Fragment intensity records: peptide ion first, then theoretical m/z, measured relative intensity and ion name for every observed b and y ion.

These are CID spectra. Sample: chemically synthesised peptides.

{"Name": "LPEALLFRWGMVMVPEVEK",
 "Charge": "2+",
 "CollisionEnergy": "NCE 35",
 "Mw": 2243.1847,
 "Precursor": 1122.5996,
 "mz": [1643.880, 601.319, 1544.812, 1413.771, 953.010, 940.561, 700.388, 831.428, 1304.638, 1314.703, 375.224, 930.496, 1607.807, 1869.975, 707.389, 1017.531, 1183.662, 1460.739, 1969.044, 1066.058, 524.308, 772.909, 822.444, 860.949, 917.491, 1049.547, 1061.537, 1720.891, 411.224, 637.392, 784.460],
 "height": [100, 59, 18, 17, 13, 11, 9, 9, 8, 8, 5, 5, 5, 5, 4, 4, 4, 4, 4, 3, 2, 2, 2, 2, 2, 2, 2, 2, 1, 1, 1],
 "ion": ["b14", "y5", "b13", "b12", "y16++", "b8", "y6", "y7", "y11", "b11", "y3", "y8", "y13", "b16", "b12++", "y17++", "b10", "y12", "b17", "y18++", "b5", "b13++", "b14++", "y14++", "y15++", "b18++", "y9", "y14", "b4", "b6", "b7"]}

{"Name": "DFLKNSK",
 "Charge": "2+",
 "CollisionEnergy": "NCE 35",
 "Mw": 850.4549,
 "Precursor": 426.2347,
 "mz": [368.721, 589.367, 476.283, 263.103, 348.188, 376.187, 295.187, 705.357, 147.113, 234.145, 504.282, 618.325],
 "height": [100, 65, 34, 26, 16, 6, 5, 5, 3, 3, 2, 2],
 "ion": ["y6++", "y5", "y4", "b2", "y3", "b3", "y5++", "b6", "y1", "y2", "b4", "b5"]}

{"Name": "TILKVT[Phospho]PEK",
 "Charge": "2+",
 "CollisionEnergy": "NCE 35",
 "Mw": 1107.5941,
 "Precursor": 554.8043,
 "mz": [894.470, 373.208, 447.738, 456.318, 215.139, 781.386, 653.291, 278.197, 328.223, 277.615, 504.280, 736.400, 962.496, 391.196, 276.155, 833.453, 228.663, 417.230],
 "height": [100, 67, 55, 51, 41, 30, 25, 16, 16, 10, 9, 9, 9, 4, 3, 3, 2, 2],
 "ion": ["y7", "y3", "y7++", "b4", "b2", "y6", "y5", "b5++", "b3", "y4++", "y8++", "b6", "b8", "y6++", "y2", "b7", "b4++", "b7++"]}

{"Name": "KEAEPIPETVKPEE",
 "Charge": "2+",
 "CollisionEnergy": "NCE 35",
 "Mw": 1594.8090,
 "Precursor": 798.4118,
 "mz": [724.885, 1319.721, 601.319, 660.364, 894.457, 995.504, 668.361, 569.803, 734.364, 669.843, 702.367, 277.103, 547.790, 555.277, 634.324, 521.277, 611.838, 1094.573, 374.156, 498.256, 765.414, 1222.668, 383.211, 416.208, 458.225, 502.251],
 "height": [100, 34, 28, 26, 25, 22, 19, 13, 7, 6, 5, 4, 4, 4, 4, 3, 3, 3, 2, 2, 2, 2, 1, 1, 1, 1],
 "ion": ["b13++", "b12", "y5", "b12++", "b8", "b9", "b6", "y10++", "y13++", "y12++", "y6", "y2", "b10++", "b5", "y11++", "y9++", "b11++", "b10", "y3", "b9++", "b7", "b11", "b7++", "y7++", "b4", "y4"]}

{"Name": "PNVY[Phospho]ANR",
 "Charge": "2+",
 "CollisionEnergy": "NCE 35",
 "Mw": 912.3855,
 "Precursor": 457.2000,
 "mz": [702.297, 603.229, 212.103, 816.340, 360.199, 408.674, 311.171, 554.201, 175.119, 625.238, 739.281, 289.162, 351.652, 302.118],
 "height": [100, 95, 76, 42, 39, 34, 29, 22, 18, 10, 10, 6, 6, 2],
 "ion": ["y5", "y4", "b2", "y6", "y3", "y6++", "b3", "b4", "y1", "b5", "b6", "y2", "y5++", "y4++"]}

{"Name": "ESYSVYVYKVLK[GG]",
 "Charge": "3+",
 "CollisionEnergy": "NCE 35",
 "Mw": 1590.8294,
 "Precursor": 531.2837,
 "mz": [513.803, 606.853, 374.240, 261.156, 432.271, 563.337, 601.403, 382.737, 473.308, 688.385, 764.466, 301.205, 666.348, 863.535, 187.624, 609.806, 729.309, 566.246],
 "height": [100, 44, 29, 24, 24, 20, 17, 15, 15, 14, 9, 3, 3, 3, 2, 2, 2, 1],
 "ion": ["y7++", "y9++", "y2", "y1", "y6++", "y8++", "y4", "y5++", "y3", "y10++", "y5", "y4++", "b11++", "y6", "y2++", "b10++", "b6", "b5"]}

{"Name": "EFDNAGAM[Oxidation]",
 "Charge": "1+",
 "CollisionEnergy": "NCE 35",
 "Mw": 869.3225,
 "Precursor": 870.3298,
 "mz": [705.284, 577.225, 479.192, 594.219, 365.149, 634.247, 294.112, 506.188, 741.287, 392.145],
 "height": [100, 50, 38, 23, 22, 12, 11, 5, 5, 1],
 "ion": ["b7", "b5", "y5", "y6", "y4", "b6", "y3", "b4", "y7", "b3"]}